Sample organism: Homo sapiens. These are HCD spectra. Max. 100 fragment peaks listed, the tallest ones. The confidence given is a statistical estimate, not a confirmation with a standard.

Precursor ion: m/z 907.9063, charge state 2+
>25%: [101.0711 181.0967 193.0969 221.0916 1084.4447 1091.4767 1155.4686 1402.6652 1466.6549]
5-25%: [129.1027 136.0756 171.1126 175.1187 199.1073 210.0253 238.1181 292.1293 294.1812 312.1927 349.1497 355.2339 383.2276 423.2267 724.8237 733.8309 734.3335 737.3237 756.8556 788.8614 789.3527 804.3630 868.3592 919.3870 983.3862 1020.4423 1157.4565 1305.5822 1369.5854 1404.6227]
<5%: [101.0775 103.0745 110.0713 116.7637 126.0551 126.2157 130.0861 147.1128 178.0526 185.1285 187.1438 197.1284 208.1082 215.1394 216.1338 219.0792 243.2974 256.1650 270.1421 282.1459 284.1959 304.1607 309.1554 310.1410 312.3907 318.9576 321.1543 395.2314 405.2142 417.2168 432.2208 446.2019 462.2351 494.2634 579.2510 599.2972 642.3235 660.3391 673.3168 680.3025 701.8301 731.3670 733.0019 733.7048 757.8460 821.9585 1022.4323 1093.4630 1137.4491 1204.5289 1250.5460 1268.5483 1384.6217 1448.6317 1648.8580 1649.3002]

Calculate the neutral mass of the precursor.
1813.798 Da, where the mass equals 2 times (m/z − 1.00728).

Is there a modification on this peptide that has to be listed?
Yep: oxidation on M13.

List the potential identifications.
GYQPTLATDMGTM(ox)QER (confidence 99%)

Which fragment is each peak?
- 101.0711: Q immonium
- 136.0756: Y immonium
- 171.1126: PT-28 internal
- 175.1187: y1
- 181.0967: PT-18 internal
- 185.1285: LA internal
- 187.1438: TL-28 internal
- 193.0969: a2
- 197.1284: TL-18 internal
- 199.1073: PT internal
- 215.1394: TL internal
- 221.0916: b2
- 292.1293: YQ internal
- 294.1812: PTL-18 internal
- 304.1607: y2
- 312.1927: PTL internal
- 321.1543: a3
- 349.1497: b3
- 383.2276: PTLA internal
- 432.2208: y3
- 446.2019: b4
- 579.2510: y4
- 599.2972: PTLATD internal
- 642.3235: b6-18
- 660.3391: b6
- 680.3025: y5
- 701.8301: y13-64^2
- 724.8237: y13-18^2
- 731.3670: b7
- 733.8309: y13^2
- 734.3335: y13^2 isotope
- 737.3237: y6
- 788.8614: y14-18^2
- 789.3527: y14-17^2
- 804.3630: y7-64
- 868.3592: y7
- 919.3870: y8-64
- 983.3862: y8
- 1020.4423: y9-64
- 1084.4447: y9
- 1091.4767: y10-64
- 1137.4491: y10-18
- 1155.4686: y10
- 1250.5460: y11-18
- 1268.5483: y11
- 1369.5854: y12
- 1402.6652: y13-64
- 1448.6317: y13-18
- 1466.6549: y13

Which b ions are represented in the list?
b2, b3, b4, b6 and b7.

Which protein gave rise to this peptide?
ATP synthase F(1) complex subunit beta, mitochondrial (ATP5F1B, P06576), residues 330 to 345.